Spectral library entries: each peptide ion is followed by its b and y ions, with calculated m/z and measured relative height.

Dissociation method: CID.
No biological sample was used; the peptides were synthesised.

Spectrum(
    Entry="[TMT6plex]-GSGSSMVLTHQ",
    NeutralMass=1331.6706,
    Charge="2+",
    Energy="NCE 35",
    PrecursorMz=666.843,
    data=[(284.135,32,"y2"),(364.692,2,"y6^2"),(374.224,2,"b2"),(385.183,21,"y3"),(431.245,2,"b3"),(480.234,4,"y9^2"),(498.267,17,"y4"),(518.277,4,"b4"),(523.750,4,"y10^2"),(593.808,60,"b10^2"),(597.336,6,"y5"),(605.309,15,"b5"),(728.376,3,"y6"),(736.350,33,"b6"),(815.408,3,"y7"),(835.418,69,"b7"),(902.440,3,"y8"),(948.502,80,"b8"),(959.461,2,"y9"),(1046.494,1,"y10"),(1049.550,100,"b9"),(1186.609,6,"b10")]
)

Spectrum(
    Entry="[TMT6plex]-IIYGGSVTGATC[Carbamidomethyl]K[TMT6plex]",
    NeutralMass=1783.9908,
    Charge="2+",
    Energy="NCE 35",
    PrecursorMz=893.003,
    data=[(343.254,60,"b1"),(376.276,20,"y1"),(456.338,67,"b2"),(536.306,22,"y2"),(583.805,1,"y10^2"),(619.402,49,"b3"),(637.354,39,"y3"),(665.337,1,"y11^2"),(676.423,26,"b4"),(708.391,14,"y4"),(721.879,2,"y12^2"),(733.445,18,"b5"),(765.413,51,"y5"),(820.477,37,"b6"),(866.460,74,"y6"),(919.545,26,"b7"),(965.529,23,"y7"),(1020.593,28,"b8"),(1052.561,20,"y8"),(1077.614,9,"b9"),(1109.582,37,"y9"),(1148.651,27,"b10"),(1166.604,98,"y10"),(1249.699,12,"b11"),(1329.667,100,"y11"),(1409.730,8,"b12"),(1442.751,75,"y12")]
)

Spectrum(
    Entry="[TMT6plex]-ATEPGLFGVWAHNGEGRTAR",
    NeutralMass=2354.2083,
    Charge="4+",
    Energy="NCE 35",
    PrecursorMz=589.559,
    data=[(230.461,4,"y6^3"),(280.667,14,"y5^2"),(301.207,1,"b1"),(333.169,2,"y9^3"),(347.204,1,"y3"),(356.848,2,"y10^3"),(373.699,2,"y7^2"),(402.255,2,"b2"),(418.874,15,"y11^3"),(430.720,4,"y8^2"),(451.897,11,"y12^3"),(470.904,15,"y13^3"),(499.250,20,"y9^2"),(503.305,2,"y4"),(519.927,55,"y14^3"),(531.298,18,"b3"),(534.768,31,"y10^2"),(557.622,8,"y15^3"),(560.326,11,"y5"),(608.980,16,"y17^3"),(628.350,100,"b4"),(651.994,1,"y18^3"),(670.345,2,"b17^3"),(677.342,21,"y12^2"),(685.372,30,"b5"),(689.369,1,"y6"),(704.027,4,"b18^3"),(705.853,92,"y13^2"),(727.706,2,"b19^3"),(746.390,3,"y7"),(748.398,3,"b12^2"),(779.387,72,"y14^2"),(798.456,37,"b6"),(805.420,8,"b13^2"),(835.929,2,"y15^2"),(864.440,4,"y16^2"),(898.452,12,"b15^2"),(912.966,1,"y17^2"),(945.524,4,"b7"),(1002.546,10,"b8"),(1101.614,6,"b9")]
)

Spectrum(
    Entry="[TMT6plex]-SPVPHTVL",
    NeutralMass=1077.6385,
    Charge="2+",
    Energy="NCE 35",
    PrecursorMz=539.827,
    data=[(235.142,5,"y4^2"),(317.202,1,"b1"),(332.218,1,"y3"),(374.221,29,"b5^2"),(424.745,100,"b6^2"),(469.277,1,"y4"),(474.279,65,"b7^2"),(513.323,50,"b3"),(566.330,22,"y5"),(610.376,3,"b4"),(747.435,12,"b5"),(762.451,1,"y7")]
)

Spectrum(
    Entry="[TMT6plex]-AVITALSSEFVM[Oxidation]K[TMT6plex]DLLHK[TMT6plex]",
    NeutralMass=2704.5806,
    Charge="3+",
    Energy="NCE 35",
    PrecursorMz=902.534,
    data=[(376.276,75,"y1"),(400.276,25,"b2"),(513.360,50,"b3"),(739.503,50,"y4"),(798.529,50,"b6"),(802.984,25,"y9^2"),(854.530,25,"y5"),(867.505,75,"y10^2"),(885.561,75,"b7"),(984.050,75,"b14^2"),(1040.592,50,"b15^2"),(1097.121,100,"y15^2"),(1153.663,50,"y16^2"),(1203.198,25,"y17^2")]
)

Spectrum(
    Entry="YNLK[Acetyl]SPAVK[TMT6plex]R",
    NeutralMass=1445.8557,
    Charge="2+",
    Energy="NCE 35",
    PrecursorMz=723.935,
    data=[(278.114,25,"b2"),(324.671,1,"b5^2"),(373.198,3,"b6^2"),(391.198,16,"b3"),(400.271,30,"y5^2"),(408.716,11,"b7^2"),(443.787,19,"y6^2"),(458.250,3,"b8^2"),(528.840,30,"y7^2"),(532.377,19,"y2"),(561.303,13,"b4"),(585.382,83,"y8^2"),(631.445,15,"y3"),(636.879,9,"b9^2"),(642.404,60,"y9^2"),(648.335,49,"b5"),(702.482,50,"y4"),(745.388,2,"b6"),(799.535,100,"y5"),(816.425,4,"b7"),(886.567,99,"y6"),(915.493,5,"b8"),(1056.673,38,"y7"),(1169.757,17,"y8"),(1272.751,32,"b9")]
)

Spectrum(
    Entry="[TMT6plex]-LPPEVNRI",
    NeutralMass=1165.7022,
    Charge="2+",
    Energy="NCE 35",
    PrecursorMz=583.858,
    data=[(315.682,17,"y5^2"),(343.254,38,"b1"),(364.208,2,"y6^2"),(412.735,8,"y7^2"),(440.307,1,"b2"),(501.314,12,"y4"),(518.311,12,"b7^2"),(537.360,2,"b3"),(630.357,1,"y5"),(666.402,13,"b4"),(727.410,5,"y6"),(765.471,4,"b5"),(824.462,100,"y7"),(879.514,2,"b6")]
)

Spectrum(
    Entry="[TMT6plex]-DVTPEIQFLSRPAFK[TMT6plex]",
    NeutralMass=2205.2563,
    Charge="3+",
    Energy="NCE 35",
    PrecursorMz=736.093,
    data=[(345.197,33,"b1"),(346.221,8,"y4^2"),(376.276,14,"y1"),(424.271,3,"y5^2"),(444.266,19,"b2"),(467.787,2,"y6^2"),(523.344,14,"y2"),(524.329,7,"y7^2"),(545.313,35,"b3"),(594.381,6,"y3"),(597.863,5,"y8^2"),(642.366,2,"b4"),(661.893,7,"y9^2"),(691.434,97,"y4"),(718.435,100,"y10^2"),(758.422,44,"b11^2"),(771.409,51,"b5"),(782.956,2,"y11^2"),(831.482,81,"y12^2"),(842.467,6,"b13^2"),(847.535,2,"y5"),(882.006,42,"y13^2"),(884.493,15,"b6"),(916.001,8,"b14^2"),(931.541,52,"y14^2"),(934.567,8,"y6"),(1012.551,17,"b7"),(1047.651,3,"y7"),(1159.620,6,"b8"),(1194.720,4,"y8"),(1272.704,4,"b9"),(1322.778,4,"y9"),(1359.736,3,"b10"),(1661.958,3,"y12")]
)

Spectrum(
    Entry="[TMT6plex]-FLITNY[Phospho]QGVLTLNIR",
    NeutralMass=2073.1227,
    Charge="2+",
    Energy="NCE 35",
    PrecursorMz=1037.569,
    data=[(377.239,43,"b1"),(402.246,14,"y3"),(490.323,77,"b2"),(515.330,17,"y4"),(603.407,79,"b3"),(616.378,36,"y5"),(685.845,2,"y11^2"),(704.454,24,"b4"),(729.462,46,"y6"),(792.911,2,"y13^2"),(818.497,18,"b5"),(828.530,11,"y7"),(849.453,2,"y14^2"),(885.552,33,"y8"),(1013.610,26,"y9"),(1061.527,13,"b6"),(1189.586,20,"b7"),(1246.607,14,"b8"),(1256.640,19,"y10"),(1345.675,41,"b9"),(1370.683,28,"y11"),(1458.760,28,"b10"),(1471.730,100,"y12"),(1559.807,3,"b11"),(1584.815,38,"y13"),(1672.891,3,"b12"),(1697.899,24,"y14"),(1786.934,6,"b13"),(1900.018,12,"b14")]
)